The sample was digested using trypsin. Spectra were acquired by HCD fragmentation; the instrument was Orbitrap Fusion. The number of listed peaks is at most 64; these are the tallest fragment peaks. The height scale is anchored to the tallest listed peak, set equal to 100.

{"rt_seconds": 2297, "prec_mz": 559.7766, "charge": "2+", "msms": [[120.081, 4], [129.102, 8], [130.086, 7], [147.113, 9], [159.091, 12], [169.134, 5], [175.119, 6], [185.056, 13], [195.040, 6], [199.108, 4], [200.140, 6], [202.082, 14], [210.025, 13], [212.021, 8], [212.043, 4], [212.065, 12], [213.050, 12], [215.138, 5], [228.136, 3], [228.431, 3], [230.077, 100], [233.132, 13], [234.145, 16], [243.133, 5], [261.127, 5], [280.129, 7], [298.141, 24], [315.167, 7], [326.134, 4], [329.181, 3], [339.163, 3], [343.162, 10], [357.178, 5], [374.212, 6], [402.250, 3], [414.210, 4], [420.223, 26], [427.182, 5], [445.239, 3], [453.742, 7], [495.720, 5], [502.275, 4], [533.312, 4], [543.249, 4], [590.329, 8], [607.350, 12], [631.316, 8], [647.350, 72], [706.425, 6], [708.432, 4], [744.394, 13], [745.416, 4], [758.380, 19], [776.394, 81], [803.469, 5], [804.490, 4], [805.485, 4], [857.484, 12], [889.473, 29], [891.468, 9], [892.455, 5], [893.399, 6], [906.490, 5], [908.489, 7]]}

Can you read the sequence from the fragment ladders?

Given a precursor m/z of 559.7766 and a charge of 2+, the neutral mass equals 1117.539 Da.

From the C-terminus, the y series, with water plus one proton (19.018) as its origin:
y1 147.113: +128.095 = K
y2 234.145: +87.032 = S
y3 420.223: +186.078 = W
y4 533.312: +113.089 = L/I
y5 590.329: +57.017 = G
y6 647.350: +57.021 = G
y7 776.394: +129.044 = E
y8 889.473: +113.079 = L/I
MH+ minus the last y ion: 229.07 = tentatively D + N, order unknown

Start at 1.007 (a proton) and follow the b series from the N-terminus:
b2 230.077: +229.070 = tentatively D + N, order unknown
b3 343.162: +113.085 = L/I

Sequence with mass gaps: <229.070>LEGGLWSK. Each L may be isoleucine.

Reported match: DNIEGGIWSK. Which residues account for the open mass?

229.070: DN, 229.070 by calculation
The whole peptide comes to 1117.540 Da, against 1117.539 measured.

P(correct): 99%
Peak identities:
* 230.077 = b2
* 776.394 = y7
* 647.350 = y6
* 889.473 = y8
* 420.223 = y3
* 758.380 = y7-H2O
* 234.145 = y2
* 202.082 = a2
* 159.091 = Imm-W
* 213.050 = b2-NH3
* 212.065 = b2-H2O
* 343.162 = b3
* 147.113 = y1
* 129.102 = y1-H2O
* 590.329 = y5
* 315.167 = a3
* 130.086 = y1-NH3
* 200.140 = int. NI-CO
* 215.138 = int. IE-CO
* 243.133 = int. IE
* 357.178 = int. NIE
* 533.312 = y4
* 326.134 = b3-NH3
* 414.210 = int. GGIW
* 228.136 = int. NI
* 339.163 = int. NIE-H2O
* 445.239 = y8^2